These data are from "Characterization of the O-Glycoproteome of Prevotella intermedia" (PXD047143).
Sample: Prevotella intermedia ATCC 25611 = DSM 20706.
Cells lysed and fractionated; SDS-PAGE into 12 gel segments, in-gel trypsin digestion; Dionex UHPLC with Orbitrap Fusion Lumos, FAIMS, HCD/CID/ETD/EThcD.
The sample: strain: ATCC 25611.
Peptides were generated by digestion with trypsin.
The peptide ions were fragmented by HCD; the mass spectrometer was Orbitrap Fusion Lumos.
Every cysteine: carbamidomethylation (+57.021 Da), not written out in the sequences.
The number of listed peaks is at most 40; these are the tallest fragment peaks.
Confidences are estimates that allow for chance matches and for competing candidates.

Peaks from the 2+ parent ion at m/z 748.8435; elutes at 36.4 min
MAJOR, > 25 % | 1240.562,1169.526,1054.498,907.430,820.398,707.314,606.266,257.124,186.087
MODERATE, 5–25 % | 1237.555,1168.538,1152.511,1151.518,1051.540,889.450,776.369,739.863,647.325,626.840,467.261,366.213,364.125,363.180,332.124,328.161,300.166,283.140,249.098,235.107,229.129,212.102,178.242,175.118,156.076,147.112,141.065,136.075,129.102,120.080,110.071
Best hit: GGAAAN[Deamidated]FSITGGEMGR
Posterior probability: 0.99
PTMs: deamidation on N6; Theoretical neutral mass: 1495.6725 Da; Precursor error: -0.1 ppm; Explained intensity: 73%; Bond coverage: 10 of 15; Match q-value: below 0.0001; Neutral mass: 1495.672 Da
Ions assigned: 175.118 y1, 363.180 y3, 606.266 y6, 707.314 y7, 820.398 y8, 907.430 y9, 1054.498 y10, 1169.526 y11, 1240.562 y12, 186.087 b3, 257.124 b4, 328.161 b5, 1151.518 y11-H2O, 229.129 a4, 300.166 a5, 235.107 int FS, 120.080 imm F